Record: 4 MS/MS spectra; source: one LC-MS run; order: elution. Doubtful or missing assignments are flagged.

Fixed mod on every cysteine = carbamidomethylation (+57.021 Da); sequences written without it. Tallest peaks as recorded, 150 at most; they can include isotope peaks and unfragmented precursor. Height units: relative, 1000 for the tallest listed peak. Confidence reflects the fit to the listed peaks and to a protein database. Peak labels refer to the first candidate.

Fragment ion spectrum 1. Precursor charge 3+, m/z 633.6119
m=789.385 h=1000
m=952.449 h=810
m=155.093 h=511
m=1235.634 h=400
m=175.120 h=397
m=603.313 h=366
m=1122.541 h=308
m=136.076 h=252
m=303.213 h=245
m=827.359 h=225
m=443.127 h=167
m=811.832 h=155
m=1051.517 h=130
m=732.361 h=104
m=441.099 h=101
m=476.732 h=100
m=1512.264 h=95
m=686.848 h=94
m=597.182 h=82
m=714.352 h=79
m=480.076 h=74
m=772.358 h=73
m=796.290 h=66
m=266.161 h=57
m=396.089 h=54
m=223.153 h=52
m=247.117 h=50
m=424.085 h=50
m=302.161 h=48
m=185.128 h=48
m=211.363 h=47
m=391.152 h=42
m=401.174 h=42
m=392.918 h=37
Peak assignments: nothing assigned
Likeliest peptide: unidentified

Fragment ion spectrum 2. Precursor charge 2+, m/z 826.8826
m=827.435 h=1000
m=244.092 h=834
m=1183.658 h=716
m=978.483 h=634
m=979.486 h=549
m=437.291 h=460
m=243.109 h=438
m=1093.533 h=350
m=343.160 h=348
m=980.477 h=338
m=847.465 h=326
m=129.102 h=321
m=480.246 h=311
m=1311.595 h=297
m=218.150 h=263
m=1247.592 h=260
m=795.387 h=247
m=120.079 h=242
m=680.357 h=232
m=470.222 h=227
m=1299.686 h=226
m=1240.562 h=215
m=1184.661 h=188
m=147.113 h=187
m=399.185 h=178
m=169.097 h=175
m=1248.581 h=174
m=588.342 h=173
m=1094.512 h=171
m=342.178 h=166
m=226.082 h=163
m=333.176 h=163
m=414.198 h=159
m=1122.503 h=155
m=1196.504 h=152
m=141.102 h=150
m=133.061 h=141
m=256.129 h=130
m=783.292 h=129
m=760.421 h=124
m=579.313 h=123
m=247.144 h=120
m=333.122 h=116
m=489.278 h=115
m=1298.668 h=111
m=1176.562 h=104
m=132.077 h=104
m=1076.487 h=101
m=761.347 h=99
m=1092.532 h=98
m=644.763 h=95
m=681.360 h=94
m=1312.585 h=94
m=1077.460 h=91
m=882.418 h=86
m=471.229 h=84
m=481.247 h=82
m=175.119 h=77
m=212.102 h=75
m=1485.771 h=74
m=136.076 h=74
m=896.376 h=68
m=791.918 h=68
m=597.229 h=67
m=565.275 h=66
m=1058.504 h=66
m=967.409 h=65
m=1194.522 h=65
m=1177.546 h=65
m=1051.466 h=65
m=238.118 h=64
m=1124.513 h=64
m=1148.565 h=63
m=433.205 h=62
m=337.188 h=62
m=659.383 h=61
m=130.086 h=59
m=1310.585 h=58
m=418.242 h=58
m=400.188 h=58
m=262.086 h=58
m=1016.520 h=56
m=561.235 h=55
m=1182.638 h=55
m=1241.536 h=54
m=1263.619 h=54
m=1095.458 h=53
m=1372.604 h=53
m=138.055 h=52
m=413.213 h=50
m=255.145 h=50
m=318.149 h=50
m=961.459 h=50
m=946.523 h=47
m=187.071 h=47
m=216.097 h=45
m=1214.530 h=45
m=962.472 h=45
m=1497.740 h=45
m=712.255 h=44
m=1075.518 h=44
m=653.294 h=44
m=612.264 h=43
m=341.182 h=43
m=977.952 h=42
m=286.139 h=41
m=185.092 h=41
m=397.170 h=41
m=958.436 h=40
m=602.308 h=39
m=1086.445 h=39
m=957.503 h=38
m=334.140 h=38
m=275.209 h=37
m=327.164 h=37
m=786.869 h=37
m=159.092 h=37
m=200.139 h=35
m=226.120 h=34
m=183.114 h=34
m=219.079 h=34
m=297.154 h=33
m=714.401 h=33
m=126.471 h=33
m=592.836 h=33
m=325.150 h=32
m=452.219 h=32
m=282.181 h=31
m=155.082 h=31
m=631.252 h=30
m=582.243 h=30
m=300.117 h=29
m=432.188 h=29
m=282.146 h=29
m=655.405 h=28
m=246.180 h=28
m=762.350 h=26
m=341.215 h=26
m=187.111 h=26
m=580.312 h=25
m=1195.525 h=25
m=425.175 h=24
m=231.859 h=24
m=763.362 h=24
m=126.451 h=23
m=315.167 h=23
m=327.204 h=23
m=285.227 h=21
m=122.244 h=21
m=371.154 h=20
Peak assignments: nothing assigned
Likeliest peptide: unidentified
Some peaks fit a peptide that may have been co-isolated: NQVAM[Oxidation]NPSNTVFDAK, charge 2, m/z 826.39; its peaks: y1 147.113, y2 218.150, b2 243.109, y3 333.176, b3 342.178, b4 413.213, y4 480.246, y5 579.313, y6 680.357, y9 978.483, y10 1092.532

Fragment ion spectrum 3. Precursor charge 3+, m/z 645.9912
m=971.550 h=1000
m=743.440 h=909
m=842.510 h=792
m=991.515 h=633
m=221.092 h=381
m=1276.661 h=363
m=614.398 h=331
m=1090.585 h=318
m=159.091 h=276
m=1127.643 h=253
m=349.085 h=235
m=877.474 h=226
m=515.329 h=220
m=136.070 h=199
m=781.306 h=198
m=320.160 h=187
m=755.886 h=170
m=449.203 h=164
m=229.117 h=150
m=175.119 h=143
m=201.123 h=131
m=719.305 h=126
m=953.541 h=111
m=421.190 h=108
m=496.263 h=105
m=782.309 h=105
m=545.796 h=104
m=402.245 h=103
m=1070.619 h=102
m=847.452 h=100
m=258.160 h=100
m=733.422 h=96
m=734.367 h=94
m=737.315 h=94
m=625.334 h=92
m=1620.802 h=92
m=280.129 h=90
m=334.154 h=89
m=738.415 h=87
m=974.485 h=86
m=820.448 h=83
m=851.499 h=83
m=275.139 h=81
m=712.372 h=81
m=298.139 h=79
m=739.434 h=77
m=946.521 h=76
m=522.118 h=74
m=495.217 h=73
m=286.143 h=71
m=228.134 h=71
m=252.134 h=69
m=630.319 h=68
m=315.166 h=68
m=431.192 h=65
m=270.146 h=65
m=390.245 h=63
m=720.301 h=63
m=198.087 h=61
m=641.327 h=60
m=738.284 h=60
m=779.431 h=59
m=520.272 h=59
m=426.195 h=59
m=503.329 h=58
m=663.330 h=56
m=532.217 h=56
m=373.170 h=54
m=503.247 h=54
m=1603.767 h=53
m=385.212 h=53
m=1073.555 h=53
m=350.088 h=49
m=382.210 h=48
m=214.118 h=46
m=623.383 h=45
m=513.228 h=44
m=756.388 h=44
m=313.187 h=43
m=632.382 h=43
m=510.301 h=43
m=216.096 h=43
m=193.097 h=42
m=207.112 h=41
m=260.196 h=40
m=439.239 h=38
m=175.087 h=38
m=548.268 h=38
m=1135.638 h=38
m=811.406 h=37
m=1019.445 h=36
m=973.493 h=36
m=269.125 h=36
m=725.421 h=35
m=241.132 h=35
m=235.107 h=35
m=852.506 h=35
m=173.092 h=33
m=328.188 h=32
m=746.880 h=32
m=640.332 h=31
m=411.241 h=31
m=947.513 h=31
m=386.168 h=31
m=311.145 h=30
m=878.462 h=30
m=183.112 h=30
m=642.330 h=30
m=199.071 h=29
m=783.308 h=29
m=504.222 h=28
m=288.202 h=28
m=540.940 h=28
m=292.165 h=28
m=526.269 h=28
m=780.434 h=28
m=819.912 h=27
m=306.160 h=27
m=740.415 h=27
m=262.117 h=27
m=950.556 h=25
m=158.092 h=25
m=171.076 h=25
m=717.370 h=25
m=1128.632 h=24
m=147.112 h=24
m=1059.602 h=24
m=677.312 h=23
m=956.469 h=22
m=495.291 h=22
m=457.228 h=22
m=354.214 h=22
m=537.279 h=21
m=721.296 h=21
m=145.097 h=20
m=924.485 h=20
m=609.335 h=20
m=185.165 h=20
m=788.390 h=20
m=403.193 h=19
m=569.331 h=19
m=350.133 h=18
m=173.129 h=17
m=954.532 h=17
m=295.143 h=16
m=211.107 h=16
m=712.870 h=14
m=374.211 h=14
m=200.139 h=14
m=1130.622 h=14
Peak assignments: nothing assigned
Likeliest peptide: not identified
Some peaks fit a peptide that may have been co-isolated: YGVEVEVLNLR, charge 2, m/z 645.85; its peaks: y1 175.119, b2 221.092, y2 288.202, b3 320.160, y3 402.245, b4 449.203, y4 515.329, b5 548.268, y5 614.398, b6 677.312, y6 743.440, y7 842.510, y8 971.550, y9 1070.619, y10 1127.643

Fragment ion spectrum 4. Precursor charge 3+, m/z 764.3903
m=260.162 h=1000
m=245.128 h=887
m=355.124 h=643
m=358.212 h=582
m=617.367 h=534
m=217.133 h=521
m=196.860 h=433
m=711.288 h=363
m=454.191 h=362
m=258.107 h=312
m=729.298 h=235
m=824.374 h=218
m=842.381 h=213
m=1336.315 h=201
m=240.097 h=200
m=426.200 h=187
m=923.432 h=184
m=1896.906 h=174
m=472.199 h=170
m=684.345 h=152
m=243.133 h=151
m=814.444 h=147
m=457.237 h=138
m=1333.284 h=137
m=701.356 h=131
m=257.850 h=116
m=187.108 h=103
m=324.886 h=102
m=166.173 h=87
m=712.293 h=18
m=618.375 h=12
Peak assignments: nothing assigned
Likeliest peptide: unidentified

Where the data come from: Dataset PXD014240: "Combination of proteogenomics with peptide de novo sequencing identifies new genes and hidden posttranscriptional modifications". Sample organism: Sordaria macrospora. Experimental condition: strain: R19027 (wild type); genotype: wild type; genome: PRJNA391581; material: mycelium; time: 7 days; medium: BMM liquid medium; method: trypsin digestion, pH 8. Digestion: trypsin.